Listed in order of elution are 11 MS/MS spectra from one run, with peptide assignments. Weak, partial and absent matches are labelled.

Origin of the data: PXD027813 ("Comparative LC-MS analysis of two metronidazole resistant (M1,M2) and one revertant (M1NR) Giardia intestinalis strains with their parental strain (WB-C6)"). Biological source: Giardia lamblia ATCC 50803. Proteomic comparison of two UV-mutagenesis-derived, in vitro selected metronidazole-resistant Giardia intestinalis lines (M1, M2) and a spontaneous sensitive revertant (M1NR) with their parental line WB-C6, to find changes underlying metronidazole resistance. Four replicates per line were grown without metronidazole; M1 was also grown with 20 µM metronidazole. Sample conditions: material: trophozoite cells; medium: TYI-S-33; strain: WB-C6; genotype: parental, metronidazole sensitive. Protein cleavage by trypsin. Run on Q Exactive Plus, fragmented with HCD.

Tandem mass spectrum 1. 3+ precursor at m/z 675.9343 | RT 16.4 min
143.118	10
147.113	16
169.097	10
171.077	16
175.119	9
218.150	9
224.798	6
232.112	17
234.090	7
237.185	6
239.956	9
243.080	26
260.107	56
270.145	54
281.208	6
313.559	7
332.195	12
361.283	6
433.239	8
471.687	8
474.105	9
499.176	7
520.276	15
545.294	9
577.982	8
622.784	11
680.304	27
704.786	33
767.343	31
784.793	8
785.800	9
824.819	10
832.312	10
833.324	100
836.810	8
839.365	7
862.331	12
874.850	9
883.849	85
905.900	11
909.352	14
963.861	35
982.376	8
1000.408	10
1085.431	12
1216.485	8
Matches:
1. VC[+57.0215]TPC[+57.0215]H[+57.0215]ESC[+57.0215]ASC[+57.0215]STNAK (confidence 55%)
2. VC[+57.0215]TPC[+57.0215]HE[+57.0215]SC[+57.0215]ASC[+57.0215]STNAK (confidence 20%)
The peaks do not settle the modification site.
What each peak is, taking the likeliest candidate:
- 147.113: y1
- 218.150: y2
- 232.112: a2
- 260.107: b2
- 332.195: y3
- 433.239: y4
- 520.276: y5
- 680.304: y6
- 704.786: y12(2+)
- 767.343: y7
- 784.793: y13(2+)
- 824.819: y14-17(2+)
- 833.324: y14(2+)
- 874.850: y15-18(2+)
- 883.849: y15(2+)
- 963.861: y16(2+)
- 1085.431: y10

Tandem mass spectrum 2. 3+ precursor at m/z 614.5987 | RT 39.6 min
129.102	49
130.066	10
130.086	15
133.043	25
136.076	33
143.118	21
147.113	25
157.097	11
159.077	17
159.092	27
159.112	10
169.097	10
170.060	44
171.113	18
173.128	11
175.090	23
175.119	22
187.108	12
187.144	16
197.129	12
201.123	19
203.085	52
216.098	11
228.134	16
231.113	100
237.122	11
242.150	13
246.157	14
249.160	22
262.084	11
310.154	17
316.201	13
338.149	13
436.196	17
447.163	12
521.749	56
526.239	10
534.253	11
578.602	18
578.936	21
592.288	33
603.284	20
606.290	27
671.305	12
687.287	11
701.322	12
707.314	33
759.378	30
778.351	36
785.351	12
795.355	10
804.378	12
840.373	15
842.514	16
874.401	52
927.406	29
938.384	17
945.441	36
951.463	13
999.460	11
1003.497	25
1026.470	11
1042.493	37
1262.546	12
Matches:
1. C[+57.0215]TNALAGNTC[+57.0215]ADGVC[+57.0215]TR with an M+1 precursor (confidence 90%)
Residues whose order the peaks leave open: C1-T2, N3-A4, L5-T9, G13-V14, C15-T16
What each peak is:
- 133.043: a1
- 175.119: y1
- 262.084: b2
- 436.196: y3
- 447.163: b4
- 592.288: y5
- 707.314: y6
- 778.351: y7
- 938.384: y8

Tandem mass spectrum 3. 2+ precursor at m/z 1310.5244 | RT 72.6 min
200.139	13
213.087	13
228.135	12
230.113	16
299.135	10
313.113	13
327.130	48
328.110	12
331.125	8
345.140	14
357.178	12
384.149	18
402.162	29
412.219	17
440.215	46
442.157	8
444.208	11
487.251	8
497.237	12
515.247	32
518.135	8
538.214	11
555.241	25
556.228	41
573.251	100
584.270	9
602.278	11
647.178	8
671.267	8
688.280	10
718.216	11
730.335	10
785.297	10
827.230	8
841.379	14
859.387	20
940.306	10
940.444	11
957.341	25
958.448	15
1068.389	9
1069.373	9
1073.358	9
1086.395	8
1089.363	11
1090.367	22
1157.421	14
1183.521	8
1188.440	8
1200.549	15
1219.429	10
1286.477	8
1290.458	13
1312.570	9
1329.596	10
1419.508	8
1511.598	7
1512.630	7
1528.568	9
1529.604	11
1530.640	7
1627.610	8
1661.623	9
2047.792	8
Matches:
1. GDSAALSQEVNQEAEGDDDDPDNLD with an M+1 precursor (confidence 99%)
Residues whose order the peaks leave open: G1-A4, N11-Q12, E15-D19, P21-D25
What each peak is:
- 200.139: int(NL-28)
- 213.087: int(DP)
- 228.135: int(NL)
- 230.113: int(SAA)
- 313.113: b4-18
- 327.130: int(PDN)
- 331.125: b4
- 345.140: int(SQE)
- 357.178: int(QEV)
- 384.149: b5-18
- 402.162: b5
- 440.215: int(PDNL)
- 442.157: int(DPDN)
- 444.208: int(SQEV)
- 487.251: a6
- 497.237: b6-18
- 515.247: b6
- 555.241: y5-18
- 556.228: y5-17
- 573.251: y5
- 584.270: b7-18
- 602.278: b7
- 688.280: y6
- 730.335: b8
- 785.297: y7-18
- 841.379: b9-18
- 859.387: b9
- 940.444: b10-18
- 958.448: b10
- 1073.358: y10-17
- 1183.521: b12-17
- 1200.549: b12
- 1219.429: y11
- 1290.458: y12
- 1312.570: b13-17
- 1329.596: b13
- 1419.508: y13
- 1512.630: b15-17
- 1661.623: y15

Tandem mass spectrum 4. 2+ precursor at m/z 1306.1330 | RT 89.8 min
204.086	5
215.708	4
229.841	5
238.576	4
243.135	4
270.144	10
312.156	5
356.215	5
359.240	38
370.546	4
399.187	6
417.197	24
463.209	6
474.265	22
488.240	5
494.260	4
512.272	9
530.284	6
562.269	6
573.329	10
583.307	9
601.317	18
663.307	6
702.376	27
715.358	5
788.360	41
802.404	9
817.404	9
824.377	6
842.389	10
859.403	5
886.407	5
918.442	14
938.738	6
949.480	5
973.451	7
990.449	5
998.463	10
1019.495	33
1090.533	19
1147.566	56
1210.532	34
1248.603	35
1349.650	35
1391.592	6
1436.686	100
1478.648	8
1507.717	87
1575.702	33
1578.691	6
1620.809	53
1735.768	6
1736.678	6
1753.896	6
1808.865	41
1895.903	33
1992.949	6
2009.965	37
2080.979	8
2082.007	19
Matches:
1. SSLELANSGMLASTTGATTDEVDALR with an M+1 precursor (confidence 99%)
Residues whose order the peaks leave open: S1-E4, A24-R26
What each peak is:
- 243.135: int(LE)
- 270.144: b3-18
- 356.215: int(LEL)
- 359.240: y3
- 399.187: b4-18
- 417.197: b4
- 474.265: y4
- 512.272: b5-18
- 530.284: b5
- 573.329: y5
- 583.307: b6-18
- 601.317: b6
- 702.376: y6
- 715.358: b7
- 817.404: y7
- 842.389: b9-17
- 859.403: b9
- 918.442: y8
- 990.449: b10
- 1019.495: y9
- 1090.533: y10
- 1147.566: y11
- 1248.603: y12
- 1349.650: y13
- 1436.686: y14
- 1507.717: y15
- 1620.809: y16
- 1808.865: y18
- 1895.903: y19
- 2080.979: y21

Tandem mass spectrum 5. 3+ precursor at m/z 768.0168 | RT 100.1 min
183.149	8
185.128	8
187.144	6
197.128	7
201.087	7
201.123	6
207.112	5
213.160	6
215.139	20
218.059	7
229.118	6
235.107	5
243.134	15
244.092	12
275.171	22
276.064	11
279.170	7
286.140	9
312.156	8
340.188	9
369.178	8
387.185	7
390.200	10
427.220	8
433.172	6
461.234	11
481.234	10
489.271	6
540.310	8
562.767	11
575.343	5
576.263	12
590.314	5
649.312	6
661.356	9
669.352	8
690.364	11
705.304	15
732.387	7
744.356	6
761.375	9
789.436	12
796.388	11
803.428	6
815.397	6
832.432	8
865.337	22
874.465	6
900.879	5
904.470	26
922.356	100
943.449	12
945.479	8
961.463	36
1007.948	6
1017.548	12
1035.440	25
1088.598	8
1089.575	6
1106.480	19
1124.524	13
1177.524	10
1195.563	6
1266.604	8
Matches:
1. TGVNEFLAEYAALGC[+57.0215]EDADGAK with an M+1 precursor (confidence 98%)
Residues whose order the peaks leave open: T1-L7, A8-E9, G20-K22
What each peak is:
- 185.128: int(LA)
- 201.087: int(AE)
- 201.123: y2-17
- 207.112: int(YA-28)
- 218.059: int(GC[+57.0215])
- 235.107: int(YA)
- 244.092: int(NE)
- 275.171: y3
- 390.200: y4
- 433.172: y8(2+)
- 461.234: y5
- 576.263: y6
- 705.304: y7
- 744.356: b7-17
- 761.375: b7
- 815.397: b8-17
- 865.337: y8
- 922.356: y9
- 943.449: b9-18
- 961.463: b9
- 1035.440: y10
- 1106.480: y11
- 1124.524: b10
- 1177.524: y12
- 1195.563: b11
- 1266.604: b12

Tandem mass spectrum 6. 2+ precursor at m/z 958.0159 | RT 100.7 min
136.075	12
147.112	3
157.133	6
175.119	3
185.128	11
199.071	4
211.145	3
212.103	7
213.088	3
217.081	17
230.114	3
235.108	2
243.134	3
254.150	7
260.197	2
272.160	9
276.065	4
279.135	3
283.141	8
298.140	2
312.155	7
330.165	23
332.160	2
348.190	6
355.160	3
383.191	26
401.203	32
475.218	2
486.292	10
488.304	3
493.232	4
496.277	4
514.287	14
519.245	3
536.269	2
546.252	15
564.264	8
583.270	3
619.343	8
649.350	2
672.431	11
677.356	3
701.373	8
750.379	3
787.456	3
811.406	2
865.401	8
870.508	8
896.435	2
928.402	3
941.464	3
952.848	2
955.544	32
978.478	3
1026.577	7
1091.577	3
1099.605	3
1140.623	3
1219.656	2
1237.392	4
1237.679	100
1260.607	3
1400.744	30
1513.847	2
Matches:
1. ALSEIYPNAPADALDLLK with an M+1 precursor (confidence 99%)
Residues whose order the peaks leave open: A1-L2, P10-A11, A13-L14, D15-L16
What each peak is:
- 136.075: immonium Y
- 147.112: y1
- 157.133: a2
- 185.128: b2
- 199.071: int(SE-18)
- 212.103: int(PN)
- 217.081: int(SE)
- 243.134: int(EI)
- 254.150: b3-18
- 260.197: y2
- 272.160: b3
- 283.141: int(PNA)
- 312.155: int(LSE-18)
- 330.165: int(LSE)
- 355.160: int(APAD)
- 383.191: b4-18
- 401.203: b4
- 486.292: a5
- 488.304: y4
- 493.232: int(SEIY)
- 496.277: b5-18
- 514.287: b5
- 583.270: int(PADALD)
- 619.343: y12(2+)
- 672.431: y6
- 677.356: b6
- 787.456: y7
- 941.464: b9-18
- 955.544: y9
- 1026.577: y10
- 1140.623: y11
- 1219.656: y12-18
- 1237.679: y12
- 1400.744: y13

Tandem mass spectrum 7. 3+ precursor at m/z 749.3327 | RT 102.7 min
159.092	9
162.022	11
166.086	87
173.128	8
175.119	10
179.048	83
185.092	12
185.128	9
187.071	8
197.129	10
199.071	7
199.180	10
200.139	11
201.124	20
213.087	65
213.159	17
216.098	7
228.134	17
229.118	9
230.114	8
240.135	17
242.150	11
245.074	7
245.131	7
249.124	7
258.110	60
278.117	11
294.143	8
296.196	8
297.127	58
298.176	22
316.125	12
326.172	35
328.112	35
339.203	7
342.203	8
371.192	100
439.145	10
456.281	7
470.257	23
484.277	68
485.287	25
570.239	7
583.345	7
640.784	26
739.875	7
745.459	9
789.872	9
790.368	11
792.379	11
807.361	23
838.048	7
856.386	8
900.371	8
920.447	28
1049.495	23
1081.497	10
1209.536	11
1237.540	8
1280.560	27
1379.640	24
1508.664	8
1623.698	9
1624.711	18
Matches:
1. GAEPHSDIIEC[+57.0215]AVEDPDIMF with an M+1 precursor (confidence 99%)
Residues whose order the peaks leave open: G1-E3, P4-I8, P16-I18
What each peak is:
- 166.086: y1
- 230.114: a3
- 258.110: b3
- 297.127: y2
- 326.172: int(PDI)
- 328.112: int(DPD)
- 342.203: int(DII)
- 640.784: b12(2+)
- 807.361: b8
- 920.447: b9
- 1049.495: b10
- 1209.536: b11
- 1280.560: b12
- 1379.640: b13
- 1508.664: b14
- 1623.698: b15
- 1624.711: b15 13C

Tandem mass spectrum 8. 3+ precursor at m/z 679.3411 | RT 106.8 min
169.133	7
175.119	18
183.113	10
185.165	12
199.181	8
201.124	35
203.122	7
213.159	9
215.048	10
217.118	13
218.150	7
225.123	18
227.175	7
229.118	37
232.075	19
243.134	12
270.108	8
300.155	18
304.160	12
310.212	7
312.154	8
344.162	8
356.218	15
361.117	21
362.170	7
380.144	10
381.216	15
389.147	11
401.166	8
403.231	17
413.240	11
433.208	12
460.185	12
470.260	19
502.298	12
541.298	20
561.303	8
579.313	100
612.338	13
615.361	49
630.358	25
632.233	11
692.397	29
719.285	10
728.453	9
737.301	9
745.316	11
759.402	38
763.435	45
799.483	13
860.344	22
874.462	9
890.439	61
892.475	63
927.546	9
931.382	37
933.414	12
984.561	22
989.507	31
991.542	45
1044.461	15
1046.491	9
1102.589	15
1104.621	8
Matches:
1. AC[+57.0215]EVGDIDAIVEALPTYAK with an M+1 precursor (confidence 99%)
Residues whose order the peaks leave open: A1-C2, G5-D6, P15-T16, A18-K19
What each peak is:
- 185.165: int(IV-28)
- 201.124: y2-17
- 213.159: int(IV)
- 218.150: y2
- 229.118: int(EV)
- 232.075: b2
- 300.155: int(IDA)
- 344.162: int(PTY-18)
- 361.117: b3
- 362.170: int(PTY)
- 381.216: y3
- 389.147: int(C[+57.0215]EV)
- 401.166: int(EVGD)
- 413.240: int(IDAI)
- 433.208: int(PTYA)
- 460.185: b4
- 561.303: y5-18
- 579.313: y5
- 632.233: b6
- 692.397: y6
- 745.316: b7
- 763.435: y7
- 860.344: b8
- 874.462: y8-18
- 892.475: y8
- 931.382: b9
- 991.542: y9
- 1044.461: b10
- 1104.621: y10

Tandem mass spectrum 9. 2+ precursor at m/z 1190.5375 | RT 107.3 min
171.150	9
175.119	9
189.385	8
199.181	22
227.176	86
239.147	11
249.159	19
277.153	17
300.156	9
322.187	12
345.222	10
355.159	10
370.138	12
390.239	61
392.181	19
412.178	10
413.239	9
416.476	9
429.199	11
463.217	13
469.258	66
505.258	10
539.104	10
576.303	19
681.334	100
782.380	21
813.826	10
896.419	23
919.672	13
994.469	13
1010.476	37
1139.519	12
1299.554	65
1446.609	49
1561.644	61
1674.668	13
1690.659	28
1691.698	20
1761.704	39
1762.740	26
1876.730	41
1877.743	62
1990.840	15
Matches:
1. ILYIDAEDFC[+57.0215]ENNTPDFFR with an M+1 precursor (confidence 99%)
Residues whose order the peaks leave open: P15-D16
What each peak is:
- 175.119: y1
- 199.181: a2
- 227.176: b2
- 249.159: int(LY-28)
- 277.153: int(LY)
- 300.156: int(IDA)
- 322.187: y2
- 390.239: b3
- 392.181: int(YID)
- 429.199: int(IDAE)
- 463.217: int(YIDA)
- 469.258: y3
- 681.334: y5
- 782.380: y6
- 896.419: y7
- 1010.476: y8
- 1139.519: y9
- 1299.554: y10
- 1446.609: y11
- 1561.644: y12
- 1690.659: y13
- 1761.704: y14
- 1876.730: y15
- 1877.743: y15 13C

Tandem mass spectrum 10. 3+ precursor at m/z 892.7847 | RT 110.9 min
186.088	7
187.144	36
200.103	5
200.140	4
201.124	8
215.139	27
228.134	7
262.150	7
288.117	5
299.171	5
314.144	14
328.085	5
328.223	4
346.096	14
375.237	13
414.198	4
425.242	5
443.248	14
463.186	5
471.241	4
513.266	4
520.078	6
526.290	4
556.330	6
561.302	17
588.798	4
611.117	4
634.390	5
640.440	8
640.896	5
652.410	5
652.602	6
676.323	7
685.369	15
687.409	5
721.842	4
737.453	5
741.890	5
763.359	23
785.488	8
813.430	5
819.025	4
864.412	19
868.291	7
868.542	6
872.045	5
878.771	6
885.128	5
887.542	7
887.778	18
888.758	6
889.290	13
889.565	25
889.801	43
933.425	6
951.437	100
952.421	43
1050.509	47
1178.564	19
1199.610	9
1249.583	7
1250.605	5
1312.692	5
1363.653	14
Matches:
1. TIIDLEQSLDAINAQVSTSDADISR with an M+1 precursor (confidence 99%)
Residues whose order the peaks leave open: T1-I2, S8-A11, A21-D22, S24-R25
What each peak is:
- 186.088: int(NA)
- 187.144: a2
- 200.103: int(AQ)
- 200.140: int(IN-28)
- 201.124: int(SL)
- 215.139: b2
- 228.134: int(IN)
- 262.150: y2
- 299.171: int(AIN)
- 314.144: int(NAQ)
- 328.223: b3
- 375.237: y3
- 414.198: int(DAIN)
- 425.242: b4-18
- 443.248: b4
- 471.241: int(IDLE)
- 556.330: b5
- 561.302: y5
- 676.323: y6
- 685.369: b6
- 763.359: y7
- 813.430: b7
- 864.412: y8
- 933.425: y9-18
- 951.437: y9
- 1050.509: y10
- 1178.564: y11
- 1199.610: b11
- 1249.583: y12
- 1312.692: b12
- 1363.653: y13

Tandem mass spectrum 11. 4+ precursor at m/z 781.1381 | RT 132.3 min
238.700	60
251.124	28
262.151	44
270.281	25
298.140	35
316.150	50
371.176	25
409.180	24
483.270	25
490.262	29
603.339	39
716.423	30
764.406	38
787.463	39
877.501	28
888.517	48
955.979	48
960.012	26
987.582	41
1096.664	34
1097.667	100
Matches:
1. QC[+57.0215]QEILQVYEDEVEPC[+57.0215]IVTALILDSR with an M+1 precursor (confidence 90%)
Residues whose order the peaks leave open: Q1-I17, L23-D24, S25-R26
What each peak is:
- 262.151: y2
- 298.140: int(LDS-18)
- 316.150: int(LDS)
- 371.176: int(PC[+57.0215]I)
- 490.262: y4
- 603.339: y5
- 716.423: y6
- 787.463: y7
- 888.517: y8
- 987.582: y9